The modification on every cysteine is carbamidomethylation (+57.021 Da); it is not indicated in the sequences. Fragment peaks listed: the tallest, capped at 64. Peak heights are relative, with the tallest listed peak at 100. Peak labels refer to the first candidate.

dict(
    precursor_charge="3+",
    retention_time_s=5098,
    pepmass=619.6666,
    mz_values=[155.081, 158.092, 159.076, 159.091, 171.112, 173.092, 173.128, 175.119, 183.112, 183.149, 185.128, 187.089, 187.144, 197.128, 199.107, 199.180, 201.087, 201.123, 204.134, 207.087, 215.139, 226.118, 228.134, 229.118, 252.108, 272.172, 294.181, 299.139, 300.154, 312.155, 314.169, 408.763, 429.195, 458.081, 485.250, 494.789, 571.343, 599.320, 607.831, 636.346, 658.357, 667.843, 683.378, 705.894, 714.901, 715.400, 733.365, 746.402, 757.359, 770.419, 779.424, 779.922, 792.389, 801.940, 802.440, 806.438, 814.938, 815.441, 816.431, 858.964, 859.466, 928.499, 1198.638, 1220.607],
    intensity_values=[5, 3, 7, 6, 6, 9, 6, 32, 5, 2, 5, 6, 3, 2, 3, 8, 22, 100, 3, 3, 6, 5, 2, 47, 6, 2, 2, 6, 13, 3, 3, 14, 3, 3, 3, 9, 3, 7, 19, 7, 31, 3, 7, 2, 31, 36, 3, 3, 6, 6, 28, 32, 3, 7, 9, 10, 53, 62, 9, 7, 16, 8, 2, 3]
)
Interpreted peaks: a2 at 201.123, y14++ iso1 at 815.441, y14++ at 814.938, b2 at 229.118, y12++ iso1 at 715.400, y13++ iso1 at 779.922, y1 at 175.119, y11++ at 658.357, y12++ at 714.901, y13++ at 779.424, internal-AE at 201.087, y10++ at 607.831, y6++ at 408.763, b3 at 300.154, y14-NH3++ at 806.438, internal-AE-CO at 173.092, y8++ at 494.789, y10-NH3++ at 599.320, internal-LT at 215.139, internal-TP-CO at 171.112, y13-H2O++ at 770.419, internal-LA at 185.128, internal-LAE at 314.169, b4 at 429.195, internal-LT-CO at 187.144, internal-TP at 199.107, y1-NH3 at 158.092, y12-H2O++ at 705.894, internal-LT-H2O at 197.128
Matches: {"DLAELTPEGDRKPFLR": "99%"}
PTMs: none
Formula: C82H133N23O26
Precursor error: -0.7 ppm
Intensity explained: 77%
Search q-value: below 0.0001
Species: Ruegeria pomeroyi
Neutral mass: 1855.978 Da

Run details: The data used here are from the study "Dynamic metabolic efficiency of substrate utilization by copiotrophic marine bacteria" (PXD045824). The study covers Alteromonas macleodii and Ruegeria pomeroyi DSS-3. The sample: strain: DSS-3; material: cells; medium: acetate. Digest: trypsin. Run on Orbitrap Fusion.